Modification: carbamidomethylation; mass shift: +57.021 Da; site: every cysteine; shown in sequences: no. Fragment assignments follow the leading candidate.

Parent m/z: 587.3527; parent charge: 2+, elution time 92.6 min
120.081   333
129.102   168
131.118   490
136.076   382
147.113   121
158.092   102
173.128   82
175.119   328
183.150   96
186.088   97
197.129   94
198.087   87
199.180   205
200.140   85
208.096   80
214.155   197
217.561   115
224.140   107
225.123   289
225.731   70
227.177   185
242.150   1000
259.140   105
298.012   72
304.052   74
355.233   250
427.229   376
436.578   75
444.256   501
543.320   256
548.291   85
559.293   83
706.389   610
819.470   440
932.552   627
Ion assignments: y1 175.119, y4 444.256, y5 543.320, y6 706.389, y7 819.470, y8 932.552, b2 242.150, b3 355.233, y1-NH3 158.092, y2-NH3 259.140, y4-NH3 427.229, b2-H2O 224.140, b2-NH3 225.123, a2 214.155, internal-VP 197.129, internal-LI-CO 199.180, internal-LI 227.177, immonium Y 136.076
Top candidate: IQLIYVPATR (confident, 99%)
Intensity explained: 73% | Cleavages seen: 6 of 9 | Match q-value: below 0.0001

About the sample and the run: The study covers Candida albicans and Proteus mirabilis HI4320. Conditions of this sample: strain: HI4320; medium: KBM cell culture medium; treatment: none (unconditioned medium); time: 5 h. The proteins underwent trypsin digestion. Recorded on Q Exactive HF.